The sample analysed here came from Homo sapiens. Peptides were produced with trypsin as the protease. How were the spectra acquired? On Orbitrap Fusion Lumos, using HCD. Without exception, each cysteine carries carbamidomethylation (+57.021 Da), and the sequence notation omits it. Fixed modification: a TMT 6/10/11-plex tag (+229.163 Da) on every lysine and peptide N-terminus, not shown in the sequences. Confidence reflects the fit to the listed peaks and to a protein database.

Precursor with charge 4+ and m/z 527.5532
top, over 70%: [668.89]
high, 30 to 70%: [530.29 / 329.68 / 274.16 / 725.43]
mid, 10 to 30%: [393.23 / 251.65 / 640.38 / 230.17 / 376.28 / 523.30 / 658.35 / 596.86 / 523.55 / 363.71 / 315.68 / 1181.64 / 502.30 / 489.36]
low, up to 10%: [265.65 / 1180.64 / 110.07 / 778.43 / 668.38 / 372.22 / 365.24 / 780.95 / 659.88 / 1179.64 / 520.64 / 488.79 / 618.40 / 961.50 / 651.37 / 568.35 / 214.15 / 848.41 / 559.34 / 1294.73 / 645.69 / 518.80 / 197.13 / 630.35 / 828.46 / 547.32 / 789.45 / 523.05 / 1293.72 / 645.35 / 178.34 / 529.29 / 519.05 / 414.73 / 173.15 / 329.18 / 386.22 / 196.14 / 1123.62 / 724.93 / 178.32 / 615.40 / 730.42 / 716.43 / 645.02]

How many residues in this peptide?
Length: 12 residues.

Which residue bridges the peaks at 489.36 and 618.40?
The difference is 129.04, which corresponds to glutamate (E), residue mass 129.04.

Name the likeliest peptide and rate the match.
1. YHQIGSGKCEIK, 99%

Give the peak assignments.
- y8++, 668.89
- b2, 530.29
- b3++, 329.68
- y9++, 725.43
- b1, 393.23
- y7++, 640.38
- cleaved tag, 230.17
- y1, 376.28
- parent-NH3++++, 523.30
- b3, 658.35
- y6++, 596.86
- parent-NH3++++ 13C, 523.55
- a2, 502.30
- y2, 489.36
- b2++, 265.65
- immonium H, 110.07
- y4, 778.43
- a1, 365.24
- y10-NH3++, 780.95
- y8-H2O++, 659.88
- y3, 618.40
- y5++, 568.35
- y5-H2O++, 559.34
- a3, 630.35
- b5, 828.46
- y10++, 789.45
- parent-H2O++++, 523.05
- b5++, 414.73
- b4++, 386.22
- y9-H2O++, 716.43

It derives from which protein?
Heterogeneous nuclear ribonucleoprotein D-like (HNRNPDL, O14979), residues 295 to 306.